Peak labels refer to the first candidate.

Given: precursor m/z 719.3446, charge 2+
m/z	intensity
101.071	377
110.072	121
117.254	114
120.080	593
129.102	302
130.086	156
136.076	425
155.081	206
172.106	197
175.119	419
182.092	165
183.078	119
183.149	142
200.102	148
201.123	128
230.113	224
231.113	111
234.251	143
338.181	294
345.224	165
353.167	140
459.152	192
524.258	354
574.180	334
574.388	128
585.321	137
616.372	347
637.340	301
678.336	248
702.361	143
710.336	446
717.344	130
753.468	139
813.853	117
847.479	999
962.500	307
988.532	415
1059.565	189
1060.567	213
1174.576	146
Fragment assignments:
- 175.119: y1
- 338.181: y2
- 524.258: y3
- 637.340: y4
- 847.479: y6
- 962.500: y7
- 200.102: b2
- 1174.576: y9-CH4SO
- 182.092: b2-H2O
- 183.078: b2-NH3
- 459.152: b4-NH3
- 574.180: b5-NH3
- 101.071: a1
- 172.106: a2
- 710.336: precursor-H2O²⁺
- 136.076: immonium Y
Candidate peptides:
- QAEM(ox)DPILWYR, very strong
Modified residues: oxidation on M4
Protein match: Zinc finger protein 609 (ZNF609, O15014)
Protein positions: 1123-1133
Taxon: Homo sapiens

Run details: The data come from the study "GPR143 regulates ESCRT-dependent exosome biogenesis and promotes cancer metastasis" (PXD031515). Source organism: Homo sapiens. Spectra were acquired on Q Exactive.